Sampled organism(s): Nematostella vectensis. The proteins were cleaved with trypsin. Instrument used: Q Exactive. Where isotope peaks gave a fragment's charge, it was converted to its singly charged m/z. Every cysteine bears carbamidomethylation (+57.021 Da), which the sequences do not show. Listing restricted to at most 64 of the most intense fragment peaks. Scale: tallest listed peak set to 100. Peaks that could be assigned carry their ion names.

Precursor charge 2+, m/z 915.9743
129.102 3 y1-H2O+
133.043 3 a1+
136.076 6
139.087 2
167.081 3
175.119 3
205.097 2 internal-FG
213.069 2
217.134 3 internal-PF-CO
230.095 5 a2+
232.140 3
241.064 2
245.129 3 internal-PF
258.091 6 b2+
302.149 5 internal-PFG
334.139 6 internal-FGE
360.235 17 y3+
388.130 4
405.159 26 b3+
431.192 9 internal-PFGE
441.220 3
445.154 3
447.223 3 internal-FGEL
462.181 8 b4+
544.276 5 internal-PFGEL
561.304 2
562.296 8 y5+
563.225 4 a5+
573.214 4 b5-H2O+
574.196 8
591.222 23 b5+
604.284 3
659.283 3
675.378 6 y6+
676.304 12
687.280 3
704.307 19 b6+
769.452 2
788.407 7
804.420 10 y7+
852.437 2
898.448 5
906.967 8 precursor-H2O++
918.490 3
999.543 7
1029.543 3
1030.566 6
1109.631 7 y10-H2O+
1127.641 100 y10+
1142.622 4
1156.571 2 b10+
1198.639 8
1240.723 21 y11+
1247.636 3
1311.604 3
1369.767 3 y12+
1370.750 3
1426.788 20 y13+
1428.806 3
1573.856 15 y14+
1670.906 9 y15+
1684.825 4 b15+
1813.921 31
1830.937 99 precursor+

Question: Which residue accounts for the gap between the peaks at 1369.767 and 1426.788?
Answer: A residue mass of 57.021, that of glycine (G), matches the observed gap of 57.021.

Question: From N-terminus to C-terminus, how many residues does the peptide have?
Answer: A total of 16 residues.

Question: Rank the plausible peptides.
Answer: CPFGELPLLEISDGRK - 0.99

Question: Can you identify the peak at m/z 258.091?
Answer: That's b2+ at m/z 258.091, in other words the first 2 residues (CP), charge 1+.

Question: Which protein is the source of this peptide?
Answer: Glutathione transferase (NEMVEDRAFT_v1g192646, A7SR87), residues 49 to 64.

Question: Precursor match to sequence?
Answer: We calculate m/z 915.9746, so the error is -0.3 ppm.